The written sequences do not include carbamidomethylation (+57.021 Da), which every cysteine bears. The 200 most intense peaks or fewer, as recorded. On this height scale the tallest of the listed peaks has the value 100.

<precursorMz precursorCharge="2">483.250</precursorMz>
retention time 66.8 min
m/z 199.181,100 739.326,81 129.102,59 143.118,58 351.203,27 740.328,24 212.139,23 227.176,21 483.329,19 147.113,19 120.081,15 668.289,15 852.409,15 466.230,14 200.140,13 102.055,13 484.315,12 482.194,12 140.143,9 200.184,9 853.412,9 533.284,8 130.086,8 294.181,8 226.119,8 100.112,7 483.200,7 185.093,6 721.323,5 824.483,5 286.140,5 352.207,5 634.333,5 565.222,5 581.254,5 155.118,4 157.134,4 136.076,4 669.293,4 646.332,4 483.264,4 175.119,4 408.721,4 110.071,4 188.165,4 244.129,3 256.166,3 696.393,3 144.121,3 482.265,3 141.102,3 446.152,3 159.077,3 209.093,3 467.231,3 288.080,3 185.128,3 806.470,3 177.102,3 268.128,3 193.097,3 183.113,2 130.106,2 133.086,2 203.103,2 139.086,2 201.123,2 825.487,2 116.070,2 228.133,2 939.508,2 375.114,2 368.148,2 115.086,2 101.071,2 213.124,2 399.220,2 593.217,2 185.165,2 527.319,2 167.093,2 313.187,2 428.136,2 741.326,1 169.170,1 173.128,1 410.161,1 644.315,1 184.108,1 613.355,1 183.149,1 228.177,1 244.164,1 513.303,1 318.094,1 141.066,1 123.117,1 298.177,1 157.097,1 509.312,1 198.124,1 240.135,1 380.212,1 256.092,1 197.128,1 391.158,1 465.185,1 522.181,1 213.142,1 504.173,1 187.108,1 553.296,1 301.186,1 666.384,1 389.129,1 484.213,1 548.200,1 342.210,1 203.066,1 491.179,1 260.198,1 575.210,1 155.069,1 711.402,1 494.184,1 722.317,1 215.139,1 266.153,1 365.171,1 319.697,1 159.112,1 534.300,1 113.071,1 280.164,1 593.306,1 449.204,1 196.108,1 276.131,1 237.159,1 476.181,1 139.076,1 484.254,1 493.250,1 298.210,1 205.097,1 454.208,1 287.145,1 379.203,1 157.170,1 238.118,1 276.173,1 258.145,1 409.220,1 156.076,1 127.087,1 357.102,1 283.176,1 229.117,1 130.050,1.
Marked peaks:
147.113	y1
294.181	y2
351.203	y3
466.230	y4
581.254	y5
668.289	y6
739.326	y7
852.409	y8
227.176	b2
298.210	b3
129.102	y1-H2O
130.086	y1-NH3
276.173	y2-H2O
449.204	y4-NH3
199.181	a2
141.066	internal-AS-H2O
157.134	internal-IA-CO
159.077	internal-AS
177.102	internal-GF-CO
185.128	internal-IA
203.066	internal-SD
205.097	internal-GF
288.080	internal-DDG
318.094	internal-SDD
375.114	internal-SDDG
389.129	internal-ASDD
120.081	immonium F
130.106	y1-H2O 13C
200.184	a2 13C
228.177	b2 13C
352.207	y3 13C
467.231	y4 13C
669.293	y6 13C
740.328	y7 13C
741.326	y7 13C2
853.412	y8 13C
Proposed peptide: IIASDDGFK
Confidence in the match: very high
Runners-up: -
Mods: none | Calculated monoisotopic mass: 964.4866 Da | Bonds covered: 8 of 8 | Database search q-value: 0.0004 | Protein: Galectin-7 (LGALS7, P47929) | Location: 91-99 | Precursor neutral mass: 964.485 Da | Stretches of unproven order: none

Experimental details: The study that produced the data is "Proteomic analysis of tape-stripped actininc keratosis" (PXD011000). The sample derives from Homo sapiens. For digestion, trypsin was used. For these measurements the instrument was Q Exactive and fragmentation was done by HCD.